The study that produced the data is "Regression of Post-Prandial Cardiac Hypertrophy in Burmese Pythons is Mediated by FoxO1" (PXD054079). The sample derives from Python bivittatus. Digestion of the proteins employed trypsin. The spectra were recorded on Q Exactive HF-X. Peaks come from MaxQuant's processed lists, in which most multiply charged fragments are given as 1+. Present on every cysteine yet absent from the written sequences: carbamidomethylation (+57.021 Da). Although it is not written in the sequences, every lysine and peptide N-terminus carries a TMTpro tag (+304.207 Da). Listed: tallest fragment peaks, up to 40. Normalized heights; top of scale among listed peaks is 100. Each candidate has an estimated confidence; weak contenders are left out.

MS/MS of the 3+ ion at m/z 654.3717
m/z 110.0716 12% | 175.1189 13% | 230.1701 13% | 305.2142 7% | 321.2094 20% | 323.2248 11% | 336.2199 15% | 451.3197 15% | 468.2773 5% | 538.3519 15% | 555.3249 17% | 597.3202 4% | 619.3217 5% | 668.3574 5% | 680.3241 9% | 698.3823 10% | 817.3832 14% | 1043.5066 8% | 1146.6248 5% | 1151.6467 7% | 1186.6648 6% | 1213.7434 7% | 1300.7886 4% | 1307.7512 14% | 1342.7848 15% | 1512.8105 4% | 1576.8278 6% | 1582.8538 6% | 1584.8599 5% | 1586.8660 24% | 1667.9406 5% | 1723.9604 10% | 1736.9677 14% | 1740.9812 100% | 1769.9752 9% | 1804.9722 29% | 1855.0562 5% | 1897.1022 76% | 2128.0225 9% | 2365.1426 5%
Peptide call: YEALKEPM[Oxidation]VTR (99%)
PTMs: oxidation on M8
Monoisotopic mass: 1960.0949 Da
Backbone bonds with an ion: 7 of 10
From protein: Spectrin alpha chain, non-erythrocytic 1 (SPTAN1, A0A9F2WB58)
Protein positions: 778-788
Residues whose order the peaks leave open: L4-K5, P7-M8, V9-T10
Fragment annotation: 175.1189 y_1, 305.2142 tag ion, 468.2773 b_1, 555.3249 y_5-CH4SO, 597.3202 b_2, 619.3217 y_5, 668.3574 b_3, 1213.7434 b_5, 1300.7886 y_9-CH4SO, 1342.7848 b_6, 1586.8660 b_8, 1667.9406 b_9-H2O, 1769.9752 b_10-NH3